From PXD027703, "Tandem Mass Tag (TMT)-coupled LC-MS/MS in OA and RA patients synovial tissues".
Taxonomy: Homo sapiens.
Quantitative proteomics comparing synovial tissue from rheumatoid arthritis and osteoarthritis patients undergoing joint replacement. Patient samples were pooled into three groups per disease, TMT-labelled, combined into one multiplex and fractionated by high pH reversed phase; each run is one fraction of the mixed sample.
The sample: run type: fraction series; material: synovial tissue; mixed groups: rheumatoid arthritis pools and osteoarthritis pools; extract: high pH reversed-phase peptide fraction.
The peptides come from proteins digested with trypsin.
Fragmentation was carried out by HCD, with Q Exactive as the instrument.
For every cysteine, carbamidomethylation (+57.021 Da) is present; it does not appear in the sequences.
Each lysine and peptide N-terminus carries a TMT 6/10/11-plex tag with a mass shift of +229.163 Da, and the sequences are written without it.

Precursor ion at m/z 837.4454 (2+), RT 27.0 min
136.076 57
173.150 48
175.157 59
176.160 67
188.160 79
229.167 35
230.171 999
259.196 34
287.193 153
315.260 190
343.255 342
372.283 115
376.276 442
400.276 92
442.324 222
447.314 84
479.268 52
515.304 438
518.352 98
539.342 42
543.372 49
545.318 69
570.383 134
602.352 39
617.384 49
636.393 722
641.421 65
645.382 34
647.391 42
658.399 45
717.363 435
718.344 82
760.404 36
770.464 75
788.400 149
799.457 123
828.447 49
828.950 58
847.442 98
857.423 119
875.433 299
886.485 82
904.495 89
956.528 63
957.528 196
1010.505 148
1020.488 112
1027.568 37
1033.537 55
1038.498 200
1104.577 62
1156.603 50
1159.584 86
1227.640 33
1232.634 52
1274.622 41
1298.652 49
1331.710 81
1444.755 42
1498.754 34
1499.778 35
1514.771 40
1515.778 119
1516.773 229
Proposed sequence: GIDSDASYPYK (very high, 99%)
Modified residues: only the fixed ones
Chemical formula: C70[13C]8H118N14[15N]2O24
Error: +2.9 ppm
Explained intensity: 64%
Protein match: Cathepsin S (CTSS, P25774)
Position in protein: 197-207
Protein's organism: Homo sapiens
Neutral mass: 1672.876 Da
Fragment ions: 136.08 is immonium Y, 230.17 is cleaved tag, 259.20 is a1, 287.19 is b1, 372.28 is a2, 376.28 is y1, 400.28 is b2, 479.27 is y6^2, 515.30 is b3, 539.34 is y2, 636.39 is y3, 717.36 is b5, 760.40 is a6, 788.40 is b6, 799.46 is y4, 828.45 is p-H2O^2, 828.95 is p-H2O^2 M+1, 847.44 is a7, 857.42 is b7-H2O, 875.43 is b7, 886.49 is y5, 957.53 is y6, 1010.51 is a8, 1020.49 is b8-H2O, 1038.50 is b8, 1159.58 is y8, 1274.62 is y9